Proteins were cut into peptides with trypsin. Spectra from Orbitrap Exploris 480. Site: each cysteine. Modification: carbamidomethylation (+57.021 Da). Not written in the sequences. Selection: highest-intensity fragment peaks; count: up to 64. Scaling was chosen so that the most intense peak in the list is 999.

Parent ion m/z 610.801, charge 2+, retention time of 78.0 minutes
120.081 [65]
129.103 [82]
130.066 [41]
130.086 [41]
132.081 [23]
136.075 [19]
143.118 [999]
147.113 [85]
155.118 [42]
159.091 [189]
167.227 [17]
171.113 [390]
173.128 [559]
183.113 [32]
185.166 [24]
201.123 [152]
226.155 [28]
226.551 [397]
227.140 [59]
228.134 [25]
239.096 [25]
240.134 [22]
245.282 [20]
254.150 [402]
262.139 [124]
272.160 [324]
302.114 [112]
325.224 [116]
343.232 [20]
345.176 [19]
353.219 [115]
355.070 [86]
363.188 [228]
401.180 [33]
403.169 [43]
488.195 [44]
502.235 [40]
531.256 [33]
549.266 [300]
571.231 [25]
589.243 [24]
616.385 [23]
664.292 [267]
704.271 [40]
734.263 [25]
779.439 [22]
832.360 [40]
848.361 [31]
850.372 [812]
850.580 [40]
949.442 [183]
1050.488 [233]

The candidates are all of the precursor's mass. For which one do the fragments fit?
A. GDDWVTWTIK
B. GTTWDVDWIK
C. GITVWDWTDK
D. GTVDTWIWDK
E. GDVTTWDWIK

C

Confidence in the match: almost certain, 99%
Fragment annotation:
  129.103 y1-H2O
  130.086 y1-NH3
  143.118 a2
  147.113 y1
  159.091 imm W
  171.113 b2
  173.128 int TV-CO
  183.113 int TV-H2O
  201.123 int TV
  254.150 b3-H2O
  262.139 y2
  272.160 b3
  302.114 int WD
  345.176 y3-H2O
  353.219 b4-H2O
  363.188 y3
  401.180 int VWD
  488.195 int WDW
  531.256 y4-H2O
  549.266 y4
  589.243 int WDWT
  664.292 y5
  832.360 y6-H2O
  850.372 y6
  949.442 y7
  1050.488 y8